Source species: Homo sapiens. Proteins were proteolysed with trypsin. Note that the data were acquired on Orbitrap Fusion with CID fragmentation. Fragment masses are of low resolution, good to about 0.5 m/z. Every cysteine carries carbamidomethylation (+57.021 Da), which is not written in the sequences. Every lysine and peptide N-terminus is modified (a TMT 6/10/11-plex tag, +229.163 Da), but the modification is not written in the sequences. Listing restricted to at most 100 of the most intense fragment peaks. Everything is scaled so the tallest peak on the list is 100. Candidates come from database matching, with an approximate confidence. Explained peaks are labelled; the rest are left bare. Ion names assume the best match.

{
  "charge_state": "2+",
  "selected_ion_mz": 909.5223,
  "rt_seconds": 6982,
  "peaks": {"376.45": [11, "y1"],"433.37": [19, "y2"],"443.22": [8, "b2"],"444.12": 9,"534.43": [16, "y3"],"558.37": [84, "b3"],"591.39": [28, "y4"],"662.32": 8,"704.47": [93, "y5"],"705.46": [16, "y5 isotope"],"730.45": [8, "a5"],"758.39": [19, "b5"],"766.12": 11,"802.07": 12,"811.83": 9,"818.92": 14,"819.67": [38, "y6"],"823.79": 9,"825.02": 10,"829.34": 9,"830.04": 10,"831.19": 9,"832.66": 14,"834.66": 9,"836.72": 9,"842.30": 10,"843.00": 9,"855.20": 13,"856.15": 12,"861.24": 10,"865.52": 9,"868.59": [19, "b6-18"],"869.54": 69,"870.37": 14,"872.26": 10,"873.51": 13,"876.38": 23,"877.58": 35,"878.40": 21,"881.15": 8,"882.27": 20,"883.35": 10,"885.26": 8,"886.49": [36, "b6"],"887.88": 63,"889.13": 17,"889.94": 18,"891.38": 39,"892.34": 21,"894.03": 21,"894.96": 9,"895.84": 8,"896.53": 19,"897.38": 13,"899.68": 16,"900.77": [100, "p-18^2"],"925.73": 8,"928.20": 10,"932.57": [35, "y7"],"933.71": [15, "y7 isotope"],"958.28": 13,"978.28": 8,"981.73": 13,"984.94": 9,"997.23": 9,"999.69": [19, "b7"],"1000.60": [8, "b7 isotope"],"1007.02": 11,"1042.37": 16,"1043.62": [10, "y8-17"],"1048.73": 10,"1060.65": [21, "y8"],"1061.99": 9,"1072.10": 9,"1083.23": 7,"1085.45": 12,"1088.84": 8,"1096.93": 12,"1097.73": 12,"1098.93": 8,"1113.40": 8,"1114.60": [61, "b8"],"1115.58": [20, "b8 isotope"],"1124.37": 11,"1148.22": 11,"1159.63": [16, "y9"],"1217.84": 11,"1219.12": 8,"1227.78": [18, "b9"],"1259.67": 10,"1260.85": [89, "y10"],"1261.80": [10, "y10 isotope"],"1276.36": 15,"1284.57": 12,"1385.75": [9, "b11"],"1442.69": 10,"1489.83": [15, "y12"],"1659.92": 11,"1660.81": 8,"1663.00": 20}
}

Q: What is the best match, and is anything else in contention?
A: VNDTVQIDLGTGK
Reliability: 99%

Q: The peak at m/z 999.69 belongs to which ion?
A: You are looking at b7 at m/z 999.69, which corresponds to the first 7 residues (VNDTVQI), charge 1+.

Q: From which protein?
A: Small ribosomal subunit protein eS4, Y isoform 1 (RPS4Y1, P22090), residues 156 to 168; it is shared, with other genes numbering 1.